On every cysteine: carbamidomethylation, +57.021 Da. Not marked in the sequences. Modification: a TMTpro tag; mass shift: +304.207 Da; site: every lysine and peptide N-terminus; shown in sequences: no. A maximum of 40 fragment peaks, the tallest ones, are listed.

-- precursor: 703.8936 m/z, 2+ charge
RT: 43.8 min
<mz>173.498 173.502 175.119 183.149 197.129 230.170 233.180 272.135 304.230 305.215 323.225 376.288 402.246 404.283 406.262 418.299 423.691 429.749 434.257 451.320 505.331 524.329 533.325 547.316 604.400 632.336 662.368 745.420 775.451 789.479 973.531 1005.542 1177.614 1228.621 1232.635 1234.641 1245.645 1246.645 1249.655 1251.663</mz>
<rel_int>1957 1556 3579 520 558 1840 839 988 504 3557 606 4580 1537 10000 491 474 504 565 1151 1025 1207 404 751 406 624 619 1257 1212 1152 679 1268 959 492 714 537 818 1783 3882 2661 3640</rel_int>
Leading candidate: EVELTEINR
Confidence in the match: secure
Chemical formula: C54[13C]7H104N14[15N]2O21
Mass error: -0.8 ppm
Bonds covered: 6 of 8
Protein match: 1-phosphatidylinositol 4,5-bisphosphate phosphodiesterase beta-3 (Plcb3, Q99JE6)
Residues: 1118-1126
Species: Rattus norvegicus
Stretches of unproven order: T5-E6, I7-N8
Peak assignments: 175.119: y1 | 402.246: y3 | 632.336: y5 | 745.420: y6 | 973.531: y8 | 434.257: b1 | 533.325: b2 | 662.368: b3 | 775.451: b4 | 1005.542: b6 | 272.135: y2-NH3 | 406.262: a1 | 505.331: a2 | 305.215: cleaved tag

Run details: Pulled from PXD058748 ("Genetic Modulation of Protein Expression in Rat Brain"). Source organism: Rattus norvegicus. Proteins were proteolysed with trypsin. Spectra from Orbitrap Fusion, fragmentation method HCD.